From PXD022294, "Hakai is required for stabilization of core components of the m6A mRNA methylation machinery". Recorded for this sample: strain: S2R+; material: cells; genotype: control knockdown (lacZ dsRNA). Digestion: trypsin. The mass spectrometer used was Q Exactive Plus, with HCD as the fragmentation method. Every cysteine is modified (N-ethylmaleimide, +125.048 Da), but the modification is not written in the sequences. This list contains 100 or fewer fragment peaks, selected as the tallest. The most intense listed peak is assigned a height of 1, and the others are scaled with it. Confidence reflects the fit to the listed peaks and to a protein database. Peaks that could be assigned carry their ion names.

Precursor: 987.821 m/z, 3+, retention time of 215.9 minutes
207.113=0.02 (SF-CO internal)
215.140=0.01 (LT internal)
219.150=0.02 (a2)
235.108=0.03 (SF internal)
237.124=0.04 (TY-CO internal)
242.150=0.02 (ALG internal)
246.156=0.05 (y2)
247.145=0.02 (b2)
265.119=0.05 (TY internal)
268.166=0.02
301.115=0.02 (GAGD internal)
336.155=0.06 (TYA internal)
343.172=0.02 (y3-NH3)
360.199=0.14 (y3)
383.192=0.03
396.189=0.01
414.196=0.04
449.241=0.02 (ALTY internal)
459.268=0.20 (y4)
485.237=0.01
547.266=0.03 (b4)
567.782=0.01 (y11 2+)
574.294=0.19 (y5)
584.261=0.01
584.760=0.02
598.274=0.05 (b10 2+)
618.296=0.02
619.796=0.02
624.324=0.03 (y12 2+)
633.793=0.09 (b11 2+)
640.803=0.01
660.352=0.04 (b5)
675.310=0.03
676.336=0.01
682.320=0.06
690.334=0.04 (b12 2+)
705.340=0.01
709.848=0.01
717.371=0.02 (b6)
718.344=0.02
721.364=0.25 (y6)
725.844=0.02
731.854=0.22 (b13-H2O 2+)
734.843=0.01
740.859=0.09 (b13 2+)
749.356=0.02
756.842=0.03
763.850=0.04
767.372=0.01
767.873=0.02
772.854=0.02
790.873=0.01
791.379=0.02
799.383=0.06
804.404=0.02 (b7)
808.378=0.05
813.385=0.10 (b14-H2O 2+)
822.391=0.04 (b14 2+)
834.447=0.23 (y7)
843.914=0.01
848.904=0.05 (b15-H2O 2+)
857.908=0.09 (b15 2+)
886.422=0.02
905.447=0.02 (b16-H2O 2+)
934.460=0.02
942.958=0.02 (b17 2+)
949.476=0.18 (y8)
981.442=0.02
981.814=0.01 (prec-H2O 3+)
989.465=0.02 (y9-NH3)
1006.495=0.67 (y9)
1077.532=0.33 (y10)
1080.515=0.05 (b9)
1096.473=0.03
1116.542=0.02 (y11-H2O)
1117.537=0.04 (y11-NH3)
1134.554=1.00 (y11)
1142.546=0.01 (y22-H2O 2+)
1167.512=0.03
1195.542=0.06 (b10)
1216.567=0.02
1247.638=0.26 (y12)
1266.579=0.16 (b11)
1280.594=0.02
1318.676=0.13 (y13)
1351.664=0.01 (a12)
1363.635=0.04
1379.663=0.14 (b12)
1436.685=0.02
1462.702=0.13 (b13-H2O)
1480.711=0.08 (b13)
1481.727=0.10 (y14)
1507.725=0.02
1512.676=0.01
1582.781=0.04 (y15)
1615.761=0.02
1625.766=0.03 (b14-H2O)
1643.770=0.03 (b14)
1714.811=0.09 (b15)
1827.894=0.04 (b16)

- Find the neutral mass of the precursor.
  Evaluating 3 × (m/z − 1.00728) gives 2960.441 Da.

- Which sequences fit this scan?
  VFYHLGSFEDALTYALGAGDLFDVNAR (secure)

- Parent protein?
  26S proteasome non-ATPase regulatory subunit 1 (Rpn2, Q9V3P6), residues 68 to 94.

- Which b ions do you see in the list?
  b2, b4, b5, b6, b7, b9, b10, b11, b12, b13, b14, b15, b16 and b17.

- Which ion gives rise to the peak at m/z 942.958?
  It is b17 2+ at m/z 942.958: the first 17 residues (VFYHLGSFEDALTYALG), charge 2+.